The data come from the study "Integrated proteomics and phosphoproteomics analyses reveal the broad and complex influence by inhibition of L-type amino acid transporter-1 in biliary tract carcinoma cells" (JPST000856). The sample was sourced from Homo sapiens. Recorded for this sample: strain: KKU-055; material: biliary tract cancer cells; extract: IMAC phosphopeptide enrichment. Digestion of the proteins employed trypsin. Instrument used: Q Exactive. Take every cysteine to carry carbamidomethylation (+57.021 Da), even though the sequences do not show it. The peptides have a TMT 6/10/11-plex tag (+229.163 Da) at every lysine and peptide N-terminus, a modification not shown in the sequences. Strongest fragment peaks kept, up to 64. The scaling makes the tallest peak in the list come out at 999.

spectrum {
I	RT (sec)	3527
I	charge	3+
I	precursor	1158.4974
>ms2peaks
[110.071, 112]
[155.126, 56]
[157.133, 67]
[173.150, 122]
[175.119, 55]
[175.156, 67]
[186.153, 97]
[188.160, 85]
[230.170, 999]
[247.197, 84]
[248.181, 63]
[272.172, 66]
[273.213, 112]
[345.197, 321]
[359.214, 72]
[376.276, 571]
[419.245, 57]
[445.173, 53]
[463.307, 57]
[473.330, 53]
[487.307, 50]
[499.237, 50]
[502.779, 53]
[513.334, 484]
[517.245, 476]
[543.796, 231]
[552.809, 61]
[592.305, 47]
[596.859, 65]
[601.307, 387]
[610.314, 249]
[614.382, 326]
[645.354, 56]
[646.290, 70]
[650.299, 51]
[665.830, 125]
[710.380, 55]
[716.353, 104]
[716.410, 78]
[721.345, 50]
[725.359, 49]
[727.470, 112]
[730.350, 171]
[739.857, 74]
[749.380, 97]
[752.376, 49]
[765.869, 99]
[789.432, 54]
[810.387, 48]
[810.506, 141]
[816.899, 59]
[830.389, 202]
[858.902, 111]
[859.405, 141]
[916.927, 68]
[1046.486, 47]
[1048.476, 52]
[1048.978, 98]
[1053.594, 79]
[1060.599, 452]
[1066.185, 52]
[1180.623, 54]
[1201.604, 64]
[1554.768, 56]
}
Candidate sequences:
1) DGDEKT[+79.9663]DEEAEGPYS[+79.9663]DNEM[+15.9949]LTHK (prob. 45%)
2) DGDEKT[+79.9663]DEEAEGPY[+79.9663]SDNEM[+15.9949]LTHK (prob. 40%)
Protein: Receptor expression-enhancing protein 3 (REEP3, Q6NUK4)
Protein's organism: Homo sapiens
Neutral mass: 3472.470 Da
Explained peaks (top candidate): 230.170 is cleaved tag | 376.276 is y1+ | 513.334 is y2+ | 517.245 is b3+ | 601.307 is b7-H3PO4++ | 614.382 is y3+ | 345.197 is b1+ | 543.796 is b6-H3PO4++ | 830.389 is b11-H3PO4++ | 730.350 is b9-H3PO4++ | 810.506 is y5-CH4SO+ | 859.405 is b12-H3PO4++ 13C | 665.830 is b8-H3PO4++ | 110.071 is H immonium | 727.470 is y4+ | 858.902 is b12-H3PO4++ | 765.869 is b10-H3PO4++ | 1053.594 is y7-CH4SO+ | 646.290 is b4+ | 1201.604 is b7-H3PO4+ | 650.299 is b7++ | 487.307 is int EK | 499.237 is b3-H2O+